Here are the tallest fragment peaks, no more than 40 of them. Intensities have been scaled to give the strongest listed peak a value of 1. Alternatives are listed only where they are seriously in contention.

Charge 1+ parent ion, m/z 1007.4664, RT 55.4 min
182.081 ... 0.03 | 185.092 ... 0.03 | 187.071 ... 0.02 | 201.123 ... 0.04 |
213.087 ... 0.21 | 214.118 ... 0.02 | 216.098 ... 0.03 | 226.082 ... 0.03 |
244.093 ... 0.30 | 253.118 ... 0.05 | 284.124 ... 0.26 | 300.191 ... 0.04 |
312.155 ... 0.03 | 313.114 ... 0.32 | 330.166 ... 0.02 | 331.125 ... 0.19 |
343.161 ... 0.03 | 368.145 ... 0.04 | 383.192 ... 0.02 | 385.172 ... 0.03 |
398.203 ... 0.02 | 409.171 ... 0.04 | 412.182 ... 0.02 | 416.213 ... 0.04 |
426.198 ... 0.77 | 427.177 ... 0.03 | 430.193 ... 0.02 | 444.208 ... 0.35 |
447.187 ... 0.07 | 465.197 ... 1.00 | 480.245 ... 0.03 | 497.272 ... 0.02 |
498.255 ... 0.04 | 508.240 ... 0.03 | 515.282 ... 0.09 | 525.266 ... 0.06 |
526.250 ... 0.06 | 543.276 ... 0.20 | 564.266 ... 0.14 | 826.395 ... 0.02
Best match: NESLVPDAY
Posterior probability: 99%
Calculated monoisotopic mass: 1006.4607 Da
Precursor mass error: -1.6 ppm
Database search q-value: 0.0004
From protein: Synergin gamma (SYNRG, Q9UMZ2)
Residues: 295-303
Precursor neutral mass: 1006.459 Da
Order taken from the database: N1-E2
Assignments:
y1 182.081
y2 253.118
y3 368.145
y4 465.197
y5 564.266
b2 244.093
b3 331.125
b4 444.208
b5 543.276
b8 826.395
y4-H2O 447.187
b4-H2O 426.198
b4-NH3 427.177
b5-H2O 525.266
b5-NH3 526.250
a2 216.098
a4 416.213
a5 515.282
PD-CO internal 185.092
DA internal 187.071
SL internal 201.123
PD internal 213.087
PDA internal 284.124
SLV internal 300.191
VPD internal 312.155
ESL internal 330.166
VPDA internal 383.192

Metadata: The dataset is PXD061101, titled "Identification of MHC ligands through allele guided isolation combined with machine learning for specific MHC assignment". Biological source: Homo sapiens. Experimental condition: strain: LP-1; material: cell line MHC class I immunopeptides; extract: 20% acetonitrile C18 elution. Sample preparation did not include digestion with a protease. Fragmentation was carried out by HCD, with Q Exactive as the instrument.